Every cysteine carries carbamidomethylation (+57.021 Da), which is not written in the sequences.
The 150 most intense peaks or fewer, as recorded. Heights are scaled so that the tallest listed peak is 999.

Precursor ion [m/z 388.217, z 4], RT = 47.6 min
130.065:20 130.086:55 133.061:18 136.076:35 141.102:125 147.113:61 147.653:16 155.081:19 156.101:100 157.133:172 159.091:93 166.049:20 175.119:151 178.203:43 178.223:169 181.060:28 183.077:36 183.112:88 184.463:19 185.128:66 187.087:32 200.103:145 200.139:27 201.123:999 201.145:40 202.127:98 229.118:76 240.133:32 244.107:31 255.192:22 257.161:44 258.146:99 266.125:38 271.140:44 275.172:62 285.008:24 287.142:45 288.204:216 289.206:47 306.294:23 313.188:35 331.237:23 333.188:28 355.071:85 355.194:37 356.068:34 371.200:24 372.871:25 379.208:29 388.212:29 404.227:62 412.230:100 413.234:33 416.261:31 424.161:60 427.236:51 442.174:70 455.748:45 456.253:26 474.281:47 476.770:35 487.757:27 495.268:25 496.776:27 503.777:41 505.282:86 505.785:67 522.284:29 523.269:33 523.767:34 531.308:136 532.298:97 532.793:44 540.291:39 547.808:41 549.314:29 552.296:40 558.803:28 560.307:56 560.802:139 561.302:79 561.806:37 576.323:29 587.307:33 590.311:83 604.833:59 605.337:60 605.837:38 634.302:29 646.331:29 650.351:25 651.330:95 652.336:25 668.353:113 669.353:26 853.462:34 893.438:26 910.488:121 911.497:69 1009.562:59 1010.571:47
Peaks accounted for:
| m/z | ion |
|---|---|
| 130.086 | y(1)-NH3 |
| 147.113 | y(1) |
| 201.123 | a(2) |
| 202.127 | a(2) iso1 |
| 229.118 | b(2) |
| 257.161 | y(2)-H2O |
| 258.146 | y(2)-NH3 |
| 275.172 | y(2) |
| 313.188 | internal-LAQ |
| 412.230 | y(3) |
| 413.234 | y(3) iso1 |
| 455.748 | y(6)^2 |
| 456.253 | y(6)^2 iso1 |
| 496.776 | b(8)-H2O^2 |
| 505.282 | y(7)^2 |
| 505.785 | y(7)^2 iso1 |
| 522.284 | y(4)-H2O |
| 523.269 | y(4)-NH3 |
| 540.291 | y(4) |
| 560.802 | b(9)-H2O^2 |
| 561.302 | b(9)-H2O^2 iso1 |
| 561.806 | b(9)-H2O^2 iso2 |
| 604.833 | y(9)^2 |
| 605.337 | y(9)^2 iso1 |
| 605.837 | y(9)^2 iso2 |
| 651.330 | y(5)-NH3 |
| 652.336 | y(5)-NH3 iso1 |
| 668.353 | y(5) |
| 669.353 | y(5) iso1 |
| 910.488 | y(6) |
| 911.497 | y(6) iso1 |
| 1009.562 | y(7) |
| 1010.571 | y(7) iso1 |
Top hit: DILAQVK[GG]QQHQK [99%]
Mods: a diglycine remnant of ubiquitin on K7
Explained intensity: 46%
Precursor neutral mass: 1548.839 Da
Residues whose order the peaks leave open: D1-I2, A4-Q5

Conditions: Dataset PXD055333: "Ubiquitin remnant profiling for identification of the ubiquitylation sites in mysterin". Source organism: Homo sapiens. Recorded for this sample: strain: HEK293T; material: cells; genotype: mysterin wild type overexpression; extract: K-ε-GG ubiquitin remnant peptide enrichment. Peptides were generated by digestion with trypsin. Which instrument and fragmentation? Orbitrap Fusion Lumos and HCD.